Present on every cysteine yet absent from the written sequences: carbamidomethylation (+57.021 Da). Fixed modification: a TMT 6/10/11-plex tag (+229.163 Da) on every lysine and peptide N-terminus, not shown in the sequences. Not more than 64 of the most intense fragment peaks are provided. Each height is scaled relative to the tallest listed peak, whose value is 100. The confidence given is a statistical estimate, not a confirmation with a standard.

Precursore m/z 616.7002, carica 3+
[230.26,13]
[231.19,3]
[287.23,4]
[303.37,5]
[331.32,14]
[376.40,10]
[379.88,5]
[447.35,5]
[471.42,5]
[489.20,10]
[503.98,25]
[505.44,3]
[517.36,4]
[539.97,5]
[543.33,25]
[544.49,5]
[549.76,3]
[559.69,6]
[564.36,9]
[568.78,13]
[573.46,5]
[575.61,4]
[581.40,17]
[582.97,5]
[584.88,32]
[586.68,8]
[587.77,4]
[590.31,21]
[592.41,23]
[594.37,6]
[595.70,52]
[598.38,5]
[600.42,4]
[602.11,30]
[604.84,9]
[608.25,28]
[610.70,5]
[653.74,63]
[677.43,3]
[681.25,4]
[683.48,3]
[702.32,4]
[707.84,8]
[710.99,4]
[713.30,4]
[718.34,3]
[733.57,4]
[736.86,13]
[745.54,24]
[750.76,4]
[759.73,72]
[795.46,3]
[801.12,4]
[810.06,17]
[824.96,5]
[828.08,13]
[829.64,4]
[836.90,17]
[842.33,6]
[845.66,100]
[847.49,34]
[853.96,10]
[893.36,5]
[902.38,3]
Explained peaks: 376.40 y1 +K, 733.57 y2 +K, 503.98 y4++ +LC, 568.78 y5++ +E, 653.74 y7++ +AV, 710.99 y8++ +D, 759.73 y9++ +P, 331.32 b1 +T, 543.33 b3 +PD, 736.86 b9++, 303.37 a1, 544.49 b3 isotope
Interpretation: TPDAVELCKK
How sure: 99%
Not ruled out: none in contention
PTMs: only the fixed ones; Calculated mass: 1847.0795 Da; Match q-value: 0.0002; Protein: Acetyl-coenzyme A transporter 1 (SLC33A1, O00400); Position in protein: 489-498

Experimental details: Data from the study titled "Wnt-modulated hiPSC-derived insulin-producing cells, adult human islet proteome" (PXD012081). Taxonomy: Homo sapiens. Recorded for this sample: run type: fraction series; material: hiPSC-derived pancreatic endocrine cells and adult pancreatic islets (mixed in TMT pool); extract: basic pH reversed-phase peptide fraction. The peptides come from proteins digested with trypsin. For these measurements the instrument was Orbitrap Fusion and fragmentation was done by CID. MS2 resolution: low (0.5 m/z tolerance).